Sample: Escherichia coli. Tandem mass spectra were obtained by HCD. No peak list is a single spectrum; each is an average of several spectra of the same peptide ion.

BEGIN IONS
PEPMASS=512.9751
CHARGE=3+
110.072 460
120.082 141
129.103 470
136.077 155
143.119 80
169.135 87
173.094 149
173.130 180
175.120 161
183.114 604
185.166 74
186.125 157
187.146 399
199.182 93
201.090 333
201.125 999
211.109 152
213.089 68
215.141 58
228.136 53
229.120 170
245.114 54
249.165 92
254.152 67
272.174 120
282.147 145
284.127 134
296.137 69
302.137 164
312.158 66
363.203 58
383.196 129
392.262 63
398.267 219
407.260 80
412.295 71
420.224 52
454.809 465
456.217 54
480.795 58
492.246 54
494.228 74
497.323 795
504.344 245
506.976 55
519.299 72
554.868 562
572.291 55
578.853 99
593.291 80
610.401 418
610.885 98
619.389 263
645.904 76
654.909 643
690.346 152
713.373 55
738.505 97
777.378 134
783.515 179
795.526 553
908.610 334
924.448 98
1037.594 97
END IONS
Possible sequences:
1) EVAETVLGKLPKPR - confident
Molecular formula: C69H121N19O20 | Calculated mass: 1535.9035 Da | Bond coverage: 10 of 13 | Residues the ladder does not order: E1-V2, K9-L10, P11-K12
Peak annotations:
201.125	a2
497.323	y4
654.909	y12++
554.868	y10++
795.526	y7
454.809	y8++
908.610	y8
201.090	internal-AE
619.389	y11++
504.344	y9++
398.267	y7++
229.120	b2
302.137	internal-AET
175.120	y1
186.125	internal-GK
211.109	b2-H2O
173.094	internal-AE-CO
282.147	b3-H2O
284.127	internal-AET-H2O
272.174	y2
738.505	y6
249.165	y4++
645.904	y12-H2O++
412.295	internal-LGKL
506.976	precursor-H2O+++